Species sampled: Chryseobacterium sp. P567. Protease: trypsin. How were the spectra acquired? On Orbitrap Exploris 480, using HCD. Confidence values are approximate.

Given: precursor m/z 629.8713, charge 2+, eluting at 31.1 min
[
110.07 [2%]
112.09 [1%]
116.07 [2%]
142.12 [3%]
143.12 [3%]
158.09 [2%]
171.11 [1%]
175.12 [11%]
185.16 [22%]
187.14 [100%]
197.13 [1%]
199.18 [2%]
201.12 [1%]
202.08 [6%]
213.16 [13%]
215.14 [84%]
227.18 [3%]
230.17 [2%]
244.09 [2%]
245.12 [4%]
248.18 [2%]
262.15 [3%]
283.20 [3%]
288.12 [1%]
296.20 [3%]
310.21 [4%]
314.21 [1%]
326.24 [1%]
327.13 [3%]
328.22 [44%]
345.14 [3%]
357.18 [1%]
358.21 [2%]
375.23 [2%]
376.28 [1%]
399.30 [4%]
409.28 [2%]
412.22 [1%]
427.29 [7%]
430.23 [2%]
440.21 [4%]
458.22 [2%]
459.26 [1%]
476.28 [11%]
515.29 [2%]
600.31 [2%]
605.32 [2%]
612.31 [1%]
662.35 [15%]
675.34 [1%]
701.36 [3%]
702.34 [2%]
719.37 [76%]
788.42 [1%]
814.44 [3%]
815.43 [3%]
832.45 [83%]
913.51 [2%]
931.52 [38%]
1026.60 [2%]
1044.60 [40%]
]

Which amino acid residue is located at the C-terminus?
Arginine, i.e. R.

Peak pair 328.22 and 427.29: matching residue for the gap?
It works out to 99.07, which fits valine (V) (residue mass 99.07).

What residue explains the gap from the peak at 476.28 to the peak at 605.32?
The residue matching the gap of 129.04 is glutamate (E), residue mass 129.04.

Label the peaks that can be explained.
175.12 is y1+ +R, 262.15 is y2+ +S, 375.23 is y3+ +L, 476.28 is y4+ +T, 605.32 is y5+ +E, 662.35 is y6+ +G, 719.37 is y7+ +G, 832.45 is y8+ +I, 931.52 is y9+ +V, 1044.60 is y10+ +L, 215.14 is b2+ +TI, 328.22 is b3+ +L, 427.29 is b4+ +V, 158.09 is y1-NH3+, 245.12 is y2-NH3+, 358.21 is y3-NH3+, 459.26 is y4-NH3+, 701.36 is y7-H2O+, 702.34 is y7-NH3+, 814.44 is y8-H2O+, 815.43 is y8-NH3+, 913.51 is y9-H2O+, 1026.60 is y10-H2O+, 197.13 is b2-H2O+, 310.21 is b3-H2O+, 409.28 is b4-H2O+, 187.14 is a2+, 399.30 is a4+, 143.12 is internal-IG-CO, 171.11 is internal-IG, 185.16 is internal-LV-CO, 199.18 is internal-IL-CO, 201.12 is internal-LS, 213.16 is internal-LV, 227.18 is internal-IL, 244.09 is internal-GGE, 288.12 is internal-GET, 326.24 is internal-ILV, 345.14 is internal-GGET, 357.18 is internal-IGGE, 112.09 is R-NH3 immonium

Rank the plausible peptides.
TILVIGGETLSR 99%

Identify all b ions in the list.
b2, b3 and b4.

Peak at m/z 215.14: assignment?
It is b2+ at m/z 215.14: the first 2 residues (TI), charge 1+.

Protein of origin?
Ketoacyl-ACP synthase III (EU348_09125, A0A411DLU5, Chryseobacterium indologenes), residues 156 to 167.